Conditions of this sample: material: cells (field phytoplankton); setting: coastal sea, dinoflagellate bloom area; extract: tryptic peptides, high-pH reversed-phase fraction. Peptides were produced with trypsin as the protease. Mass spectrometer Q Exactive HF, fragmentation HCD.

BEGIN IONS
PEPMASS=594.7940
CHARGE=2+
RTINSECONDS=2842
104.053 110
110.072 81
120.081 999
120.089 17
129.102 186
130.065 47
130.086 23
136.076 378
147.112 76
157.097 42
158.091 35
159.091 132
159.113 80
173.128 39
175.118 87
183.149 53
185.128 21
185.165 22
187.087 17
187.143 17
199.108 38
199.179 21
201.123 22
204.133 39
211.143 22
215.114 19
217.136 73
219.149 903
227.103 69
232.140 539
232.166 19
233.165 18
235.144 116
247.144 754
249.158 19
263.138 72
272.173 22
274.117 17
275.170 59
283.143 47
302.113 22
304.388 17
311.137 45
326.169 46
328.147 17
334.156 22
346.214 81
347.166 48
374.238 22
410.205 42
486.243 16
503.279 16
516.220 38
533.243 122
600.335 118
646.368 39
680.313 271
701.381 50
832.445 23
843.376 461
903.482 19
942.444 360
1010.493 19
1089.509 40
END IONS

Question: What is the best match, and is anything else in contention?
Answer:
1) VFVYFWDGR, secure, 99%

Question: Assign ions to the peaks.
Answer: {"175.118": "y1", "232.140": "y2", "347.166": "y3", "533.243": "y4", "680.313": "y5", "843.376": "y6", "942.444": "y7", "1089.509": "y8", "247.144": "b2", "346.214": "b3", "158.091": "y1-NH3", "215.114": "y2-NH3", "516.220": "y4-NH3", "219.149": "a2", "235.144": "int. VY-CO", "263.138": "int. VY", "274.117": "int. WD-CO", "283.143": "int. YF-CO", "302.113": "int. WD", "311.137": "int. YF", "334.156": "int. FW", "410.205": "int. FVY", "120.081": "imm F", "136.076": "imm Y", "159.091": "imm W"}

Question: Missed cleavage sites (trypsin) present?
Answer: None were missed.